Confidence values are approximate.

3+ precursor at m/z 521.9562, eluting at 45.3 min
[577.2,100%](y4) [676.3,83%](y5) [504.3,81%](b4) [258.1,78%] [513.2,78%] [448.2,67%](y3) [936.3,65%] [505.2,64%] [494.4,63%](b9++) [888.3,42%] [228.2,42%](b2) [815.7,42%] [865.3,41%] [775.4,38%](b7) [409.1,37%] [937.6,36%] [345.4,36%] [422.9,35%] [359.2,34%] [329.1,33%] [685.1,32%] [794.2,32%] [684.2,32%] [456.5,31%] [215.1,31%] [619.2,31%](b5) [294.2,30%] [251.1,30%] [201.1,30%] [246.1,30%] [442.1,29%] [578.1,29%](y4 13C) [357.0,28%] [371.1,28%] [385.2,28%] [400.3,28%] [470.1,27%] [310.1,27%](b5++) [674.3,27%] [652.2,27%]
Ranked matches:
1) KVLYDVGLVESWR 99%
Mods: none; Chemical formula: C73H114N18O20; Monoisotopic mass: 1562.8457 Da; Error: +0.7 ppm; Matched intensity: 33%; Cleavages seen: 7 of 12; From protein: Sporulation-killing factor biosynthesis protein SkfC (skfC, O31425); Position in protein: 84-96; Precursor neutral mass: 1562.847 Da; Residues whose order the peaks leave open: K1-V2, L3-Y4, V6-G7, S11-R13

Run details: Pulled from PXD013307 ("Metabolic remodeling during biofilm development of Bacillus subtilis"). Species: Bacillus subtilis subsp. subtilis NCIB 3610 = ATCC 6051 = DSM 10. Experimental condition: strain: NCIB 3610; material: pellicle biofilm cells; time: 32 h. The protease here was trypsin. Frag. method: HCD. Expect fragment mass errors of up to 0.5 m/z.